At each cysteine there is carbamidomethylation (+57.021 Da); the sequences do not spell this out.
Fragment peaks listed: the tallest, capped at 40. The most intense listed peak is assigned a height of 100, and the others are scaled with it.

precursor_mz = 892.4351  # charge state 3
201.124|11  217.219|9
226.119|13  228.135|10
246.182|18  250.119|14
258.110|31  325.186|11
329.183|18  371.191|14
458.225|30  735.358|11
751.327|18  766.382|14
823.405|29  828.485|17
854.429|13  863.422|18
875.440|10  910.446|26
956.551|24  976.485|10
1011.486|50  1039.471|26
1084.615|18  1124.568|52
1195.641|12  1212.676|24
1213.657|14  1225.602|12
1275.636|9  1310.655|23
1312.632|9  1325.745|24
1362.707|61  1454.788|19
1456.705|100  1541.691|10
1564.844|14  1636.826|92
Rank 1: EPVQEDAAQAPQTSVLTSGPHDLER (probable, 90%)
Modified residues: none | Calculated mass: 2674.2835 Da | Error: +0.0 ppm | Intensity explained: 41% | Measured neutral mass: 2674.283 Da | Order not shown by the fragments: E1-Q9, P11-T13, S14-V15, P20-R25
Fragment annotation: 258.110 is int(DAA) | 325.186 is int(PVQ) | 751.327 is b7-H2O | 766.382 is y6 | 823.405 is y7 | 854.429 is y16 2+ | 910.446 is y8 | 1011.486 is y9 | 1039.471 is b10 | 1124.568 is y10 | 1310.655 is y12 | 1636.826 is y15

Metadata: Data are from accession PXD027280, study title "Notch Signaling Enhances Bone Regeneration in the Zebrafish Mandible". The sample comes from Danio rerio. Recorded for this sample: material: regenerating mandible tissue. Protein digestion was performed with trypsin. Spectrometer: Q Exactive HF. Fragments with a clear isotope pattern were recalculated as singly charged ions.